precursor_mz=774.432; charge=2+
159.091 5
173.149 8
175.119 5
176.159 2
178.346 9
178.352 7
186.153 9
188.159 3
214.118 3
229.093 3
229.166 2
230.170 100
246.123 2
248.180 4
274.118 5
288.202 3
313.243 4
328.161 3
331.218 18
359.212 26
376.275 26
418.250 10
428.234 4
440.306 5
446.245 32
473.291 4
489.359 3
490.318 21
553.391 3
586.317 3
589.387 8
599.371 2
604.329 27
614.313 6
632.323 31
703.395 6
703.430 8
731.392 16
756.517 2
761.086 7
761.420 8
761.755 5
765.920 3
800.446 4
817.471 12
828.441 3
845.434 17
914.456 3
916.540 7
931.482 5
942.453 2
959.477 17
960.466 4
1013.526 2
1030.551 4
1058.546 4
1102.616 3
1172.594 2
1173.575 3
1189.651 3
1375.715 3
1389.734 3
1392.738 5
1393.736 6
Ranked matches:
#1 [+229.1629]-ESWVNNVNK[+229.1629], probability 99%
Formula: C63[13C]8H112N16[15N]2O20; Theoretical neutral mass: 1546.8509 Da; Bonds covered: 8 of 8; Observed mass: 1546.849 Da; Residues whose order the peaks leave open: none
What each peak is:
159.09	imm(W)
214.12	int(VN)
229.09	int(NN)
230.17	cleaved tag
246.12	int(SW-CO)
274.12	int(SW)
328.16	int(VNN)
331.22	a1
359.21	b1
376.28	y1
418.25	a2
428.23	b2-H2O
446.25	b2
473.29	y2-NH3
490.32	y2
589.39	y3
604.33	a3
614.31	b3-H2O
632.32	b3
703.40	a4
703.43	y4
731.39	b4
765.92	parent-NH3(2+)
800.45	y5-NH3
817.47	y5
845.43	b5
916.54	y6
931.48	a6
942.45	b6-NH3
959.48	b6
1030.55	a7
1058.55	b7
1102.62	y7
1172.59	b8
1189.65	y8

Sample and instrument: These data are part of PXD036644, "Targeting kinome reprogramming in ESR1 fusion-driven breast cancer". The study covers Homo sapiens and Mus musculus. Sample details: material: patient-derived xenograft tumor; clinical group: ER-positive breast cancer; fraction: 04. The proteins underwent trypsin digestion. These are HCD spectra acquired on LTQ Orbitrap.